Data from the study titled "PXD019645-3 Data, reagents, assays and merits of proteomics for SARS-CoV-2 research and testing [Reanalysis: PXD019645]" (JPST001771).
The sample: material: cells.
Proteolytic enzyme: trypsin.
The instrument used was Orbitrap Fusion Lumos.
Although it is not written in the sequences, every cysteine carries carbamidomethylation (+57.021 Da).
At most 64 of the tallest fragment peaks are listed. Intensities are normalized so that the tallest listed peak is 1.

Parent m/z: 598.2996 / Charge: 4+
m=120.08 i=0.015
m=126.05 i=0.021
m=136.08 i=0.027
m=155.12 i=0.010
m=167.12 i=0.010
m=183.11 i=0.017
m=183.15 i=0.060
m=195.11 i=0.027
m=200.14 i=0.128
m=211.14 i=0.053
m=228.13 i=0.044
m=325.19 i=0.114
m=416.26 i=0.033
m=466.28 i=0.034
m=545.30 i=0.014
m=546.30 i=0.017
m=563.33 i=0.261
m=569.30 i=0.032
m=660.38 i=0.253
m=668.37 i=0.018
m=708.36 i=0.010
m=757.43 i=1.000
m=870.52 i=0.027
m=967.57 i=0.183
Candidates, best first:
* LRPSDVPDKYYSFNYEGIAR (prob. 90%)
PTMs: none
Formula: C109H160N28O33
Calculated mass: 2389.1703 Da
Precursor error: -0.4 ppm
Share of listed intensity explained: 6%
Cleavages seen: 5 of 19
Precursor neutral mass: 2389.169 Da
Peaks accounted for: 416.26 -> y4 | 545.30 -> y5 +E | 708.36 -> y6 +Y | 569.30 -> b5 | 668.37 -> b6 +V | 120.08 -> imm. F | 136.08 -> imm. Y